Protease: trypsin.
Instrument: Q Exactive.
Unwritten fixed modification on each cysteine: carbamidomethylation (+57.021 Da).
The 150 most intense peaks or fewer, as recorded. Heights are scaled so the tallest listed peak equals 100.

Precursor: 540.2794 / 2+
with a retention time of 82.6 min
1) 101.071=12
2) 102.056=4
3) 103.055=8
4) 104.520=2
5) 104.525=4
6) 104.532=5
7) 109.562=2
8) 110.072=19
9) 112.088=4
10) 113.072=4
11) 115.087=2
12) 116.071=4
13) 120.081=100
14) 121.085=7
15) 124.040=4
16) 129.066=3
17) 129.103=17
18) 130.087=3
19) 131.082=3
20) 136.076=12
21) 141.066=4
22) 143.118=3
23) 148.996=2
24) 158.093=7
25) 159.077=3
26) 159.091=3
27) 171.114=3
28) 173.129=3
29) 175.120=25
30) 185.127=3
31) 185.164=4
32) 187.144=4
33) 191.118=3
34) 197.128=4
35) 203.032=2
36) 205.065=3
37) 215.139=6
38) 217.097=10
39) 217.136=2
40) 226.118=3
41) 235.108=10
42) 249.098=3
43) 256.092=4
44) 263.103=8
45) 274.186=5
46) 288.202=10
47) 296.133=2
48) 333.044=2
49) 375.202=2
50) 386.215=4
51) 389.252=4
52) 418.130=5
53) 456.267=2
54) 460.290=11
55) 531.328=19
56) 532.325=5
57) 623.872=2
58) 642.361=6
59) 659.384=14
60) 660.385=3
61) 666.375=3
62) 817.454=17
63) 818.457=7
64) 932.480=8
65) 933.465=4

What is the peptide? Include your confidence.
FDGTQAATLR
Estimated confidence: very strong
Runners-up: nothing close

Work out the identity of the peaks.
101.071 [Imm-Q], 112.088 [Imm-R-NH3], 120.081 [Imm-F], 121.085 [Imm-F 13C], 131.082 [internal GT-CO], 141.066 [internal GT-H2O], 158.093 [y1-NH3+], 159.077 [internal GT], 175.120 [y1+], 187.144 [internal TL-CO], 197.128 [internal TL-H2O], 215.139 [internal TL], 235.108 [a2+], 263.103 [b2+], 288.202 [y2+], 389.252 [y3+], 460.290 [y4+], 531.328 [y5+], 642.361 [y6-NH3+], 659.384 [y6+], 660.385 [y6+ 13C], 817.454 [y8+], 818.457 [y8+ 13C], 932.480 [y9+]

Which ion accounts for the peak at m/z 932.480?
Assignment for m/z 932.480: y9+, i.e. the last 9 residues (DGTQAATLR), charge 1+.

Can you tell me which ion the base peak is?
Identity of m/z 120.081: Imm-F - the immonium ion of phenylalanine.